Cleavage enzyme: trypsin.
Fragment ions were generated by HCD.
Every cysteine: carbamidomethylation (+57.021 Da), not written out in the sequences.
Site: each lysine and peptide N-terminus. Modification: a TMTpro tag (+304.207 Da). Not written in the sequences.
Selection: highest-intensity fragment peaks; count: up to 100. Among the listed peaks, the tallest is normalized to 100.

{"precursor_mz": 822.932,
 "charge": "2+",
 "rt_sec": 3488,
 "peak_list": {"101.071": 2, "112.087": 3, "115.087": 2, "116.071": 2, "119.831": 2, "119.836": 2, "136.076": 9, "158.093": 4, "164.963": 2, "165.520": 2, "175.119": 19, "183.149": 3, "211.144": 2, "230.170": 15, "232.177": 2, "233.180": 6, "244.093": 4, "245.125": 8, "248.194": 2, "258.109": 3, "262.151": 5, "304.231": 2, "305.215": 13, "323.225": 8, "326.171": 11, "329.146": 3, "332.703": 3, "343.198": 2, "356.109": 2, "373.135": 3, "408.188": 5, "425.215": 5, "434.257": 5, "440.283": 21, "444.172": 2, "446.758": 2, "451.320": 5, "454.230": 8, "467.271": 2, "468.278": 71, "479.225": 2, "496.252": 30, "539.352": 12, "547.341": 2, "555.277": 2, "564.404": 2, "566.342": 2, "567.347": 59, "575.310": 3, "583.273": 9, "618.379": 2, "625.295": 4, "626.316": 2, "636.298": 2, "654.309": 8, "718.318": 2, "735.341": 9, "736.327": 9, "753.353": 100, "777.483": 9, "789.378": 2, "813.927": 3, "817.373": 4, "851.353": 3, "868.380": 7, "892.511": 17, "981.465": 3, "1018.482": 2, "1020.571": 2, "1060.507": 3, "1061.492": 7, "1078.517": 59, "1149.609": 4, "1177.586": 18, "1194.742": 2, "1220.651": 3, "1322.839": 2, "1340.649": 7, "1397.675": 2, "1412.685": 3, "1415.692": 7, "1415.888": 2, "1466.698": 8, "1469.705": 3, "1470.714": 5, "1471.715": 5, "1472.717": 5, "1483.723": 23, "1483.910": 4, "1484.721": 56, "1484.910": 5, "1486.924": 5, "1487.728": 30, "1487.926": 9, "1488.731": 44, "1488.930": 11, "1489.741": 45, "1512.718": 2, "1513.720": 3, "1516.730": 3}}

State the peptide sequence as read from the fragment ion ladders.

Precursor (2+) at m/z 822.932: neutral mass 1643.849 Da.

The y series is read from the C-terminus and starts from water plus a proton (19.018):
y1 175.119: +156.101 = R
y2 262.151: +87.032 = S
y3 425.215: +163.064 = Y
y4 496.252: +71.037 = A
y5 625.295: +129.043 = E
y6 753.353: +128.058 = Q
y7 868.380: +115.027 = D
y8 981.465: +113.085 = L/I
y9 1078.517: +97.052 = P
y10 1177.586: +99.069 = V
MH+ exceeds the last y ion by 467.27, corresponding to Y with the terminal +304.21

b ladder from the N-terminus, baseline proton = 1.007:
b1 468.278: +467.271 = Y with the terminal +304.21
b2 567.347: +99.069 = V
b4 777.483: +210.136 = a mass that would fit L/I + P
b5 892.511: +115.028 = D
b6 1020.571: +128.060 = Q
b7 1149.609: +129.038 = E
b8 1220.651: +71.042 = A
Step from the final b ion to the whole peptide (MH+ - H2O): 406.20 = residues left unassigned

The peptide matched here is YVPLDQEAYSR; its mass is calculated as 1643.848 Da. The ladders do not distinguish L from I.

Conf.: 99%
Fragment matches: [(101.071, "imm Q"), (112.087, "imm R-NH3"), (136.076, "imm Y"), (158.093, "y1-NH3"), (175.119, "y1"), (183.149, "int PL-CO"), (211.144, "int PL"), (244.093, "int DQ"), (245.125, "y2-NH3"), (258.109, "int QE"), (262.151, "y2"), (305.215, "tag ion"), (326.171, "int PLD"), (329.146, "int QEA"), (373.135, "int DQE"), (408.188, "y3-NH3"), (425.215, "y3"), (440.283, "a1"), (444.172, "int DQEA"), (454.230, "int PLDQ"), (468.278, "b1"), (479.225, "y4-NH3"), (496.252, "y4"), (539.352, "a2"), (567.347, "b2"), (583.273, "int PLDQE"), (625.295, "y5"), (654.309, "int PLDQEA"), (735.341, "y6-H2O"), (736.327, "y6-NH3"), (753.353, "y6"), (777.483, "b4"), (813.927, "precursor-H2O++"), (851.353, "y7-NH3"), (868.380, "y7"), (892.511, "b5"), (981.465, "y8"), (1020.571, "b6"), (1060.507, "y9-H2O"), (1061.492, "y9-NH3"), (1078.517, "y9"), (1149.609, "b7"), (1177.586, "y10"), (1220.651, "b8")]